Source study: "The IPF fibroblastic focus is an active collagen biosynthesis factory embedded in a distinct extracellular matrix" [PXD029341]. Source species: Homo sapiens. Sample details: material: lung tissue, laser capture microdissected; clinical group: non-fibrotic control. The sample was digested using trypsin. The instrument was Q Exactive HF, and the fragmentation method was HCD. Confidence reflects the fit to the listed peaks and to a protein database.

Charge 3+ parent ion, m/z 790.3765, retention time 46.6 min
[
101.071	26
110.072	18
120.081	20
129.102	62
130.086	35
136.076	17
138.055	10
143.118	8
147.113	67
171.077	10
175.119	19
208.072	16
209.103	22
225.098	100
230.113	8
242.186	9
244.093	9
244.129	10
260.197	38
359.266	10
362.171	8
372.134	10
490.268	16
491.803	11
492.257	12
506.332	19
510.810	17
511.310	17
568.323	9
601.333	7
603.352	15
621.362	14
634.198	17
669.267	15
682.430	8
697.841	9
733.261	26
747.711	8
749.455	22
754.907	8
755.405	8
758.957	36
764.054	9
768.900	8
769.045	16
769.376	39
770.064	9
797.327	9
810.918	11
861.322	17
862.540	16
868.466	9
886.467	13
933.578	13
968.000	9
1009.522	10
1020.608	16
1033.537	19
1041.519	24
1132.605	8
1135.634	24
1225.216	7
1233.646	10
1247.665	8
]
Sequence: SHM[Oxidation]M[Oxidation]DVQGSTQDSAIKDFVLK 99%
Modifications: oxidation on M3 and oxidation on M4; Chemical formula: C99H161N27O36S2; Monoisotopic mass: 2368.1039 Da; Error: +1.6 ppm; Explained intensity: 70%; Backbone bonds with an ion: 15 of 20; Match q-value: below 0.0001; Protein match: Protein disulfide-isomerase A4 (PDIA4, P13667); Protein's organism: Homo sapiens; Precursor neutral mass: 2368.108 Da
Fragment matches:
[
101.071	26 <Imm-Q>
110.072	18 <Imm-H>
120.081	20 <Imm-F>
129.102	62 <y1-H2O>
130.086	35 <y1-NH3>
136.076	17 <?>
138.055	10 <?>
143.118	8 <?>
147.113	67 <y1>
171.077	10 <?>
175.119	19 <?>
208.072	16 <?>
209.103	22 <?>
225.098	100 <b2>
230.113	8 <internal TQ>
242.186	9 <y2-H2O>
244.093	9 <internal QD>
244.129	10 <internal KD>
260.197	38 <y2>
359.266	10 <y3>
362.171	8 <internal DFV>
372.134	10 <b3>
490.268	16 <internal KDFV>
491.803	11 <?>
492.257	12 <?>
506.332	19 <y4>
510.810	17 <y9(2+)>
511.310	17 <y9(2+) M+1>
568.323	9 <y10(2+)>
601.333	7 <?>
603.352	15 <y5-H2O>
621.362	14 <y5>
634.198	17 <b5>
669.267	15 <b6-CH4SO>
682.430	8 <?>
697.841	9 <?>
733.261	26 <b6>
747.711	8 <?>
749.455	22 <y6>
754.907	8 <y14(2+)>
755.405	8 <y14(2+) M+1>
758.957	36 <?>
764.054	9 <?>
768.900	8 <?>
769.045	16 <p-CH4SO(3+)>
769.376	39 <p-CH4SO(3+) M+1>
770.064	9 <?>
797.327	9 <b7-CH4SO>
810.918	11 <?>
861.322	17 <b7>
862.540	16 <y7>
868.466	9 <y16(2+)>
886.467	13 <?>
933.578	13 <y8>
968.000	9 <?>
1009.522	10 <?>
1020.608	16 <y9>
1033.537	19 <?>
1041.519	24 <?>
1132.605	8 <?>
1135.634	24 <y10>
1225.216	7 <?>
1233.646	10 <?>
1247.665	8 <?>
]